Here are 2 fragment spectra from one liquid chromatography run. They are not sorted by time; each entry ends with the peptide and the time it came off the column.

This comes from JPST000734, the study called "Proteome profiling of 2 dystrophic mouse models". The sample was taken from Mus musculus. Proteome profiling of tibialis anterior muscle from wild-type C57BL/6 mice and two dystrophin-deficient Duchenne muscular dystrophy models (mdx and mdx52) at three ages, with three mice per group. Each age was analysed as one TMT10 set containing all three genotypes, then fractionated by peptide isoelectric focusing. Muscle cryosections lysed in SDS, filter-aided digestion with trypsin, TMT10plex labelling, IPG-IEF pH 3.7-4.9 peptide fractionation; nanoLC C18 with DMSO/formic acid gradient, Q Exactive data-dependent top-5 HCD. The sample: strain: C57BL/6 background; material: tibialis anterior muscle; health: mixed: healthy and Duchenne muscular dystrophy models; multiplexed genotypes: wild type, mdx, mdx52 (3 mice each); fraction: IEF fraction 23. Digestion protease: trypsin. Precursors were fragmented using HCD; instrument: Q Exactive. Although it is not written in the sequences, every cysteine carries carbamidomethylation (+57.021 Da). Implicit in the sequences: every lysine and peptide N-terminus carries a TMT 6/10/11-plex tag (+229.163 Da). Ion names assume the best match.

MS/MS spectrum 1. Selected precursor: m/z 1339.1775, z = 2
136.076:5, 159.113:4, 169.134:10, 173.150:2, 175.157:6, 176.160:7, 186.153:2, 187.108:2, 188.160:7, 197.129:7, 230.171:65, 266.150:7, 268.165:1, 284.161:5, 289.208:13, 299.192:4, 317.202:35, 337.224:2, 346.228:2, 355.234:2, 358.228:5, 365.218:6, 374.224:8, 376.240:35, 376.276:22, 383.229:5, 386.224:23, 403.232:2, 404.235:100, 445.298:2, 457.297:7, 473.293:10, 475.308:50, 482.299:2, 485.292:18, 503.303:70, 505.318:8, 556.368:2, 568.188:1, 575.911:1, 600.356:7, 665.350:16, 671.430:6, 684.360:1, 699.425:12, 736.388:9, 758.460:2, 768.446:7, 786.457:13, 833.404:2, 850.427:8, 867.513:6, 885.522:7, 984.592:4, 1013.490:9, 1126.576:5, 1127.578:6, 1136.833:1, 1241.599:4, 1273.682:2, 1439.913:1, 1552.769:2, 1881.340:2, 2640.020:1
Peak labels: 136.076 -> imm(Y); 159.113 -> internal SV-CO; 169.134 -> internal VP-CO; 187.108 -> internal SV; 197.129 -> internal VP; 230.171 -> cleaved tag; 266.150 -> internal SVP-H2O; 284.161 -> internal SVP; 289.208 -> a1; 317.202 -> b1; 376.240 -> a2; 376.276 -> y1; 383.229 -> internal SVPV; 386.224 -> b2-H2O; 404.235 -> b2; 475.308 -> a3; 482.299 -> internal PVSVV; 485.292 -> b3-H2O; 503.303 -> b3; 505.318 -> y2; 600.356 -> b4; 665.350 -> y3; 671.430 -> a5; 699.425 -> b5; 736.388 -> y4; 758.460 -> a6; 768.446 -> b6-H2O; 786.457 -> b6; 833.404 -> y5-NH3; 850.427 -> y5; 867.513 -> b7-H2O; 885.522 -> b7; 984.592 -> b8; 1013.490 -> y6; 1126.576 -> y7; 1127.578 -> y7 isotope; 1241.599 -> y8; 1273.682 -> b11
Proposed peptide: SSVPVSVVSDSYDIYNACEK [0.99]
Recorded at 51.8 min

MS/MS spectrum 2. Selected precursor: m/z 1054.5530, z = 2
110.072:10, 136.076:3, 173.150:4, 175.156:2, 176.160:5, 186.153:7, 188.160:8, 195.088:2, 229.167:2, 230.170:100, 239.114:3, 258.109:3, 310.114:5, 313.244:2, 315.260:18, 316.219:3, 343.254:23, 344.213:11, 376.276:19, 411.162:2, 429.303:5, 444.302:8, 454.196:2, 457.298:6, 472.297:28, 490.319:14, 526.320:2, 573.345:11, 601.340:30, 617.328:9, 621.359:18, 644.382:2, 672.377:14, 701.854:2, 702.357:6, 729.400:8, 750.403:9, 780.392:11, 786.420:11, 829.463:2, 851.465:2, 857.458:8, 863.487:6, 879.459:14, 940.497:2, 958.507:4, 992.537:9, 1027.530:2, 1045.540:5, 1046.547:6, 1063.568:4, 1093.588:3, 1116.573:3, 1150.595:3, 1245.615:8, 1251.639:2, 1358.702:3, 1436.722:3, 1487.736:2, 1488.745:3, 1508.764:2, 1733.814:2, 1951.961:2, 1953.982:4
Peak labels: 230.170 -> cleaved tag; 258.109 -> internal EAG; 315.260 -> a1; 343.254 -> b1; 376.276 -> y1; 444.302 -> a2; 472.297 -> b2; 490.319 -> y2; 573.345 -> a3; 601.340 -> b3; 617.328 -> y9-H2O++; 621.359 -> y3; 644.382 -> a4; 672.377 -> b4; 729.400 -> b5; 750.403 -> y4; 786.420 -> b6; 829.463 -> a7; 857.458 -> b7; 863.487 -> y5; 940.497 -> b8-H2O; 958.507 -> b8; 992.537 -> y6; 1027.530 -> b9-H2O; 1045.540 -> b9; 1046.547 -> y7-NH3; 1063.568 -> y7; 1116.573 -> b10; 1150.595 -> y8; 1245.615 -> b11; 1251.639 -> y9; 1358.702 -> b12; 1436.722 -> y12; 1487.736 -> b13; 1488.745 -> b13 isotope
Proposed peptide: LEEAGGATSAQ(+0.98)IEMNK [0.99]
Recorded at 43.7 min